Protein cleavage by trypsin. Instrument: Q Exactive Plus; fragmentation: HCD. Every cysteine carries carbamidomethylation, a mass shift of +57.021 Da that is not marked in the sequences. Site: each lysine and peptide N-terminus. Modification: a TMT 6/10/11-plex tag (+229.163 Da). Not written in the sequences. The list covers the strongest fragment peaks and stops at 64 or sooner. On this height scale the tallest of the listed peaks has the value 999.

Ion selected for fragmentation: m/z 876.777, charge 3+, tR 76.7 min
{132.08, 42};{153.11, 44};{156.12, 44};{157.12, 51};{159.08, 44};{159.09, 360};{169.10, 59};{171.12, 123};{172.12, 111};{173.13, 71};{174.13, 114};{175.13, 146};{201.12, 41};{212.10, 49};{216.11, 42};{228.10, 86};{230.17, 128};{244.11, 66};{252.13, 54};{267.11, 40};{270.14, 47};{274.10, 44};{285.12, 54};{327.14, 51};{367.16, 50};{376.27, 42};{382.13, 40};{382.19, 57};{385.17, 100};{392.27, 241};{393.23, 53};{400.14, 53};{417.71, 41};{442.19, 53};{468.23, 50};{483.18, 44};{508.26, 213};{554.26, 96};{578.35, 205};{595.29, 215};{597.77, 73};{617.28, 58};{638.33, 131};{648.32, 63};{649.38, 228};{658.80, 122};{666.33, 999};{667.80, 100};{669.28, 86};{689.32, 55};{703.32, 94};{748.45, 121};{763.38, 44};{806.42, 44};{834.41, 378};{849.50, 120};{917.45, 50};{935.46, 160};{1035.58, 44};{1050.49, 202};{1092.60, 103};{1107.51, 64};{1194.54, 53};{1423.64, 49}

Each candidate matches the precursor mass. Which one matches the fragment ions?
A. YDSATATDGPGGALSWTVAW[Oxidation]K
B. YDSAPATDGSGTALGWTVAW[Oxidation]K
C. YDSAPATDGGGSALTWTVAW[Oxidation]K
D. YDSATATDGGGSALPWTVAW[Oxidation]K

B.

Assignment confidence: 90%
Marked peaks:
m/z 159.08: internal SA
m/z 159.09: Imm-W
m/z 169.10: internal AP
m/z 173.13: internal TV-CO
m/z 201.12: internal TV
m/z 216.11: internal GW-CO
m/z 230.17: whole tag
m/z 244.11: internal GW
m/z 252.13: internal PAT-H2O
m/z 270.14: internal PAT
m/z 274.10: internal DSA
m/z 376.27: y1
m/z 385.17: internal PATD
m/z 393.23: b1
m/z 442.19: internal PATDG
m/z 508.26: b2
m/z 578.35: y2
m/z 595.29: b3
m/z 638.33: a4
m/z 648.32: b4-H2O
m/z 649.38: y3
m/z 666.33: b4
m/z 748.45: y4
m/z 763.38: b5
m/z 806.42: a6
m/z 834.41: b6
m/z 849.50: y5
m/z 917.45: b7-H2O
m/z 935.46: b7
m/z 1035.58: y6
m/z 1050.49: b8
m/z 1092.60: y7
m/z 1107.51: b9
m/z 1194.54: b10
m/z 1423.64: b13